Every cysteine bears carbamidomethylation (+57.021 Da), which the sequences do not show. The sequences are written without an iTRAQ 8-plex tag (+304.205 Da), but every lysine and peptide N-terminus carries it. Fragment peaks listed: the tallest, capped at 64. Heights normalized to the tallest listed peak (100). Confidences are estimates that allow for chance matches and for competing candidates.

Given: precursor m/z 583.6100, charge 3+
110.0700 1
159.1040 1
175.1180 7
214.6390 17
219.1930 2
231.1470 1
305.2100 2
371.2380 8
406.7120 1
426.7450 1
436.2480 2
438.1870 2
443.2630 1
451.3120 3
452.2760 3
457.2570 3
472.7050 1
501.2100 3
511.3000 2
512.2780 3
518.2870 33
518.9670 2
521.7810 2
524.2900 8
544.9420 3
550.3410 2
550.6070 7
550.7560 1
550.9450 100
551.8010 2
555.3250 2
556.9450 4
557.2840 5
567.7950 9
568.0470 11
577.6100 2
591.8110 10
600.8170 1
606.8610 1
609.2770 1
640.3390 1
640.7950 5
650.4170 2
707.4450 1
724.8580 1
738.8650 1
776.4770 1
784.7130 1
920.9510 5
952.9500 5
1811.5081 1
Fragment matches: {"175.1180": "y1 +R", "371.2380": "y3 +PV", "609.2770": "y5 +AS[Phospho]", "438.1870": "y7²⁺ +HE", "452.2760": "b1 +F", "650.4170": "b3 +VV", "707.4450": "b4 +G", "511.3000": "y5-H3PO4", "640.3390": "y6-H3PO4", "472.7050": "y8-H3PO4²⁺", "501.2100": "y9-H3PO4²⁺", "550.7560": "y10-H3PO4²⁺", "457.2570": "b6-H3PO4²⁺", "521.7810": "b7-H3PO4²⁺", "640.7950": "b9-H3PO4²⁺", "738.8650": "b11-H3PO4²⁺", "550.9450": "precursor-H3PO4³⁺", "577.6100": "precursor-H2O³⁺", "110.0700": "immonium H", "305.2100": "cleaved tag"}
Leading candidate: FVVGS[Phospho]HEAS[Phospho]PVR
Chance of being right: 99%
Modified residues: phosphorylation on S5 and phosphorylation on S9
Error: +4.5 ppm
Backbone bonds with an ion: 7 of 11
Protein: BRCT domain-containing protein (PHATRDRAFT_42968, B7FQ65)
Protein positions: 481-492
Species: Phaeodactylum tricornutum

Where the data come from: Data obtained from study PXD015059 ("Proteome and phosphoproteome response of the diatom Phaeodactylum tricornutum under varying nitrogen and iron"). Sampled organism(s): Phaeodactylum tricornutum. Sample conditions: material: cells. Proteins were digested with trypsin. The instrument used was LTQ Orbitrap Velos.